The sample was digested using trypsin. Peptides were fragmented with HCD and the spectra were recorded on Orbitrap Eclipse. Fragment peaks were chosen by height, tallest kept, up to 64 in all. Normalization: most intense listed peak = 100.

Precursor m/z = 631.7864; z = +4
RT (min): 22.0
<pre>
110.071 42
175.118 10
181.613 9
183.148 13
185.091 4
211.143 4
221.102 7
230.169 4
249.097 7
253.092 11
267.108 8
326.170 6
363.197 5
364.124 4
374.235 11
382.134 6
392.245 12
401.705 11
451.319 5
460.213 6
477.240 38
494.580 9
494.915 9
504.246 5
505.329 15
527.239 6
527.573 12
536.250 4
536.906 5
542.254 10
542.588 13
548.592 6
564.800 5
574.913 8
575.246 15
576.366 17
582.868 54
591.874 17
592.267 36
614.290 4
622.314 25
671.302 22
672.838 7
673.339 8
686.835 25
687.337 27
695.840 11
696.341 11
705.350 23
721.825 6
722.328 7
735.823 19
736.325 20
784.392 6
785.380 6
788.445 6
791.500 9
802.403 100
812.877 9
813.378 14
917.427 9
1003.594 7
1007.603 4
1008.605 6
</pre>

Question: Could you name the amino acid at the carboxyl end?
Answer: Arginine, i.e. R.

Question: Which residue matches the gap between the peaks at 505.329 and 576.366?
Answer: It works out to 71.037, which fits alanine (A) (residue mass 71.037).

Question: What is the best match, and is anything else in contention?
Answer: [TMTpro]-SLAPDRS[Phospho]DDEHDPLDNTSR (prob. 99%)

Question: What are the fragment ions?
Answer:
* 175.118 = y1
* 363.197 = y3
* 477.240 = y4
* 592.267 = y5
* 705.350 = y6
* 802.403 = y7
* 401.705 = y7²⁺
* 917.427 = y8
* 392.245 = b1
* 505.329 = b2
* 576.366 = b3
* 788.445 = b5
* 671.302 = b9²⁺
* 735.823 = b10²⁺
* 574.913 = b12³⁺
* 460.213 = y4-NH3
* 575.246 = y5-NH3
* 687.337 = y6-H2O
* 784.392 = y7-H2O
* 785.380 = y7-NH3
* 564.800 = b8-H3PO4²⁺
* 622.314 = b9-H3PO4²⁺
* 686.835 = b10-H3PO4²⁺
* 812.877 = b12-H3PO4²⁺
* 183.148 = internal PL-CO
* 211.143 = internal PL
* 249.097 = internal EH-H2O
* 253.092 = internal HD
* 267.108 = internal EH
* 326.170 = internal DPL
* 364.124 = internal DEH-H2O
* 382.134 = internal DEH
* 110.071 = immonium H
* 736.325 = b10²⁺ iso1
* 813.378 = b12-H3PO4²⁺ iso1

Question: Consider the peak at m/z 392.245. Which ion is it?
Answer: The signal at m/z 392.245 is annotated b1: the first residue (S), charge 1+.